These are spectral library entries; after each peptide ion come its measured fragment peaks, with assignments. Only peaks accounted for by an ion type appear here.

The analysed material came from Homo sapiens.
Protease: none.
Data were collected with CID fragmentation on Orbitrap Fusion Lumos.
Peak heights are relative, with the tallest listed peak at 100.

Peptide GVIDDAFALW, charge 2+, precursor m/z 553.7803
#1 205.098|32 <y1>
#2 318.181|9 <y2>
#3 389.219|42 <y3>
#4 536.289|92 <y4>
#5 571.273|100 <b6>
#6 607.325|20 <y5>
#7 718.343|71 <b7>
#8 789.378|23 <b8>
#9 902.464|77 <b9>
Match confidence: 0.99

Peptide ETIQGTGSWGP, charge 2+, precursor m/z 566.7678
#1 173.092|8 <y2>
#2 326.171|10 <b3-H2O>
#3 344.182|5 <b3>
#4 454.231|8 <b4-H2O>
#5 472.242|28 <b4>
#6 503.226|100 <y5>
#7 604.273|8 <y6>
#8 612.299|14 <b6-H2O>
#9 630.311|95 <b6>
#10 661.296|42 <y7>
#11 774.368|5 <b8>
#12 789.358|19 <y8>
#13 960.444|19 <b9>
#14 999.452|6 <b10-H2O>
#15 1017.465|12 <b10>
Match confidence: 0.99

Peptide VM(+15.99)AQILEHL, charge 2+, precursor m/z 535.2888
#1 247.112|25 <b2>
#2 269.162|9 <y2>
#3 318.148|7 <b3>
#4 380.194|7 <y3-H2O>
#5 398.204|11 <y3>
#6 446.207|7 <b4>
#7 469.743|26 <b8++>
#8 485.755|11 <y8++>
#9 503.291|29 <parent-CH4SO++>
#10 511.289|31 <y4>
#11 559.292|11 <b5>
#12 624.374|19 <y5>
#13 672.376|8 <b6>
#14 735.405|8 <y6-NH3>
#15 752.434|10 <y6>
#16 801.419|6 <b7>
#17 823.470|100 <y7>
Match confidence: 0.99

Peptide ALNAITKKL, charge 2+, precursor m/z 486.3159
#1 157.134|28 <a2>
#2 260.197|42 <y2>
#3 299.172|30 <b3>
#4 370.209|32 <b4>
#5 394.256|100 <y7++>
#6 602.426|37 <y5>
#7 673.463|31 <y6>
#8 787.507|63 <y7>
#9 840.530|12 <b8>
Match confidence: 0.99

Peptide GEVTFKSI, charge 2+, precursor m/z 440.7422
#1 159.076|7 <a2>
#2 187.071|31 <b2>
#3 219.134|35 <y2>
#4 286.139|27 <b3>
#5 347.710|13 <y6++>
#6 387.187|17 <b4>
#7 494.295|28 <y4>
#8 516.245|16 <b5-H2O>
#9 534.254|25 <b5>
#10 595.344|100 <y5>
#11 662.350|33 <b6>
#12 676.404|8 <y6-H2O>
#13 694.412|77 <y6>
#14 749.381|30 <b7>
Match confidence: 0.99